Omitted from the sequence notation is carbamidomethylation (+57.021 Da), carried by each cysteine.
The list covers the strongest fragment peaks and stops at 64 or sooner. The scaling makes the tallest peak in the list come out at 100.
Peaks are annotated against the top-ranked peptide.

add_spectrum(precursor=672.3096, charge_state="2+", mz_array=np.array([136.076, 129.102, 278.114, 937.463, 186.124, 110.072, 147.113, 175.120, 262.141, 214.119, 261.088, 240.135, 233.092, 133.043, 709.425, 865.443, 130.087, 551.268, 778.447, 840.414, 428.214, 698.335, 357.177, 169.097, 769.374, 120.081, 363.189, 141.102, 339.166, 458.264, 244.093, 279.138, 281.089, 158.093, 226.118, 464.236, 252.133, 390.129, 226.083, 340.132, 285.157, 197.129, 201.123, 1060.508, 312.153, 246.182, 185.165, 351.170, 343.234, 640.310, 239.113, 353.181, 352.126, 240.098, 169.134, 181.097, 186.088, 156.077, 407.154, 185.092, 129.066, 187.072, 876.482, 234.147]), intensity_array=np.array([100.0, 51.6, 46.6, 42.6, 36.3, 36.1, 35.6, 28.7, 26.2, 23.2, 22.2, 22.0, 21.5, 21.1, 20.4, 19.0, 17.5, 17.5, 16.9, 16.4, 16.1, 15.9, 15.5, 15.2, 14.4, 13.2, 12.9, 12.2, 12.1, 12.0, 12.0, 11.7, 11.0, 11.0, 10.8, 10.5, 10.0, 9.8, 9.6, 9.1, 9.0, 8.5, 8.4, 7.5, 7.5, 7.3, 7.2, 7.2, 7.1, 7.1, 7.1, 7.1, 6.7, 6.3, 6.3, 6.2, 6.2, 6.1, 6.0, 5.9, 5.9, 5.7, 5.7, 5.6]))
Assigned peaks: y1+ +K at 147.113; y2+ +N(deam) at 262.141; y3+ +T at 363.189; y4+ +T at 464.236; y5+ +S at 551.268; y6+ +F at 698.335; y7+ +A at 769.374; y8+ +A at 840.414; y9+ +P at 937.463; b2+ +YN at 278.114; b3+ +E at 407.154; y1-H2O+ at 129.102; y1-NH3+ at 130.087; b2-NH3+ at 261.088; b3-NH3+ at 390.129; internal PAA at 240.135; imm(F) at 120.081; imm(Y) at 136.076
Candidates, best first: {"YNEPAAFSTTN(deam)K": "99%"}
Backbone bonds with an ion: 10 of 11
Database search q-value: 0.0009
Neutral mass: 1342.605 Da
Order not fixed by the main ion series: Y1-N2

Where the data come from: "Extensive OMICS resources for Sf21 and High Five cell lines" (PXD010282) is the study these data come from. The study covers Spodoptera frugiperda and Trichoplusia ni. The sample: strain: Sf21; material: cells; extract: tryptic peptides, high pH reversed-phase prefractionated; method: MaxQuant Andromeda peak list, HCD FTMS. Protease: trypsin. These are deconvoluted peaks, so an ion of higher charge, the precursor included, can appear at its 1+ m/z.